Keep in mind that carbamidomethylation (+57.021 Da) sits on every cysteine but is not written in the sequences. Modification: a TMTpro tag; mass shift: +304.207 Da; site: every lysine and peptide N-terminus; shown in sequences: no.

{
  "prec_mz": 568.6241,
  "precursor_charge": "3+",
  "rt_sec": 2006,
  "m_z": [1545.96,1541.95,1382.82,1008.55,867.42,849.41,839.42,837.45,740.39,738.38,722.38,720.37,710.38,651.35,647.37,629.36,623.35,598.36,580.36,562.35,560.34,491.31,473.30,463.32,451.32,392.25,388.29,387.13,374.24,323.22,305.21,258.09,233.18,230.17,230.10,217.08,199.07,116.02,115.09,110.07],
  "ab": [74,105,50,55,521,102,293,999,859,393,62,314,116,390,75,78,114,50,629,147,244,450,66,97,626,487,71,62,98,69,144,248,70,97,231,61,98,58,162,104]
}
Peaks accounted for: 451.32 -> y1 +K, 580.36 -> y2 +E, 740.39 -> y3 +C, 837.45 -> y4 +P, 392.25 -> b1 +S, 491.31 -> b2 +V, 651.35 -> b3 +C, 738.38 -> b4 +S, 867.42 -> b5 +E, 562.35 -> y2-18, 722.38 -> y3-18, 473.30 -> b2-18, 720.37 -> b4-18, 849.41 -> b5-18, 463.32 -> a2, 623.35 -> a3, 710.38 -> a4, 839.42 -> a5, 199.07 -> int(SE-18), 217.08 -> int(SE), 230.10 -> int(PC-28), 258.09 -> int(PC), 387.13 -> int(EPC), 305.21 -> cleaved tag
First choice: SVCSEPCEK (high, 99%)
PTMs: only the fixed ones
Precursor mass error: -0.6 ppm
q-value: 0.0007
Protein: Metabotropic glutamate receptor 5 (Grm5, P31424)
Position in protein: 508-516
Protein's organism: Rattus norvegicus
Residues the ladder does not order: none

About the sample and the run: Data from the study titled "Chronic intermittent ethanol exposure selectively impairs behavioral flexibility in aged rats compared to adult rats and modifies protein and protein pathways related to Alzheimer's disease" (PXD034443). This one is from Rattus norvegicus. The sample: material: hippocampus; time: aged (70 weeks old at start); tmt mix: ethanol gavage and water gavage rats; fraction: 19. Proteins were subjected to digestion with trypsin. The data come from Q Exactive HF.